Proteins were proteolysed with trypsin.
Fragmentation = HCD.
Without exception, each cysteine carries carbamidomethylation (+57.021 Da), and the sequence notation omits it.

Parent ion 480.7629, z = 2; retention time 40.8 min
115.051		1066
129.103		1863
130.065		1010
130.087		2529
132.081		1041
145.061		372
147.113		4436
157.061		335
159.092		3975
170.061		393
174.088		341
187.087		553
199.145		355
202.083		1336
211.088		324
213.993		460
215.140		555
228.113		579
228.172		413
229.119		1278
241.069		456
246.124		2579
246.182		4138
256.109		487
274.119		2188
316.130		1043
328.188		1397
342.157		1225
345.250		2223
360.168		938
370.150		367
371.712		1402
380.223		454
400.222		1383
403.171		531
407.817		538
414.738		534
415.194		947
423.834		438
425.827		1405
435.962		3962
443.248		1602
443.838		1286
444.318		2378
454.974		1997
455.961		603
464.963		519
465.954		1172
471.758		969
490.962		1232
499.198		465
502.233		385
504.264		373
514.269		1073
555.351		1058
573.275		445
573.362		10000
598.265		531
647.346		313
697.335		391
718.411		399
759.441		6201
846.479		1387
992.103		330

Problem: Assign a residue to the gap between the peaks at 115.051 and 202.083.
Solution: Peak-to-peak difference 87.032; matches serine (S), residue mass 87.032.

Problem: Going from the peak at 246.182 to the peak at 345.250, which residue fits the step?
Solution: Gap 99.068: valine (V), residue mass 99.068.

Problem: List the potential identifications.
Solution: GGSWEVVVK
Probability: 0.99

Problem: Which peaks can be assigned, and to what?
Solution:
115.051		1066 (b2+)
129.103		1863 (y1-H2O+)
130.065		1010 (?)
130.087		2529 (y1-NH3+)
132.081		1041 (?)
145.061		372 (internal GS)
147.113		4436 (y1+)
157.061		335 (?)
159.092		3975 (Imm-W)
170.061		393 (?)
174.088		341 (a3+)
187.087		553 (?)
199.145		355 (internal VV)
202.083		1336 (b3+)
211.088		324 (?)
213.993		460 (?)
215.140		555 (?)
228.113		579 (?)
228.172		413 (y2-H2O+)
229.119		1278 (internal EV)
241.069		456 (?)
246.124		2579 (internal SW-CO)
246.182		4138 (y2+)
256.109		487 (internal SW-H2O)
274.119		2188 (internal SW)
316.130		1043 (internal WE)
328.188		1397 (internal EVV)
342.157		1225 (?)
345.250		2223 (y3+)
360.168		938 (?)
370.150		367 (b4-H2O+)
371.712		1402 (y6-NH3++)
380.223		454 (y6++)
400.222		1383 (?)
403.171		531 (?)
407.817		538 (?)
414.738		534 (y7-H2O++)
415.194		947 (?)
423.834		438 (?)
425.827		1405 (?)
435.962		3962 (?)
443.248		1602 (y8-H2O++)
443.838		1286 (?)
444.318		2378 (y4+)
454.974		1997 (?)
455.961		603 (?)
464.963		519 (?)
465.954		1172 (?)
471.758		969 (precursor-H2O++)
490.962		1232 (?)
499.198		465 (b5-H2O+)
502.233		385 (internal SWEV)
504.264		373 (?)
514.269		1073 (internal WEVV)
555.351		1058 (y5-H2O+)
573.275		445 (?)
573.362		10000 (y5+)
598.265		531 (b6-H2O+)
647.346		313 (?)
697.335		391 (b7-H2O+)
718.411		399 (?)
759.441		6201 (y6+)
846.479		1387 (y7+)
992.103		330 (?)

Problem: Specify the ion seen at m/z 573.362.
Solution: The ion y5+ gives the peak at m/z 573.362; it corresponds to the last 5 residues (EVVVK), charge 1+.

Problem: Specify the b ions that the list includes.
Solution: b2 and b3.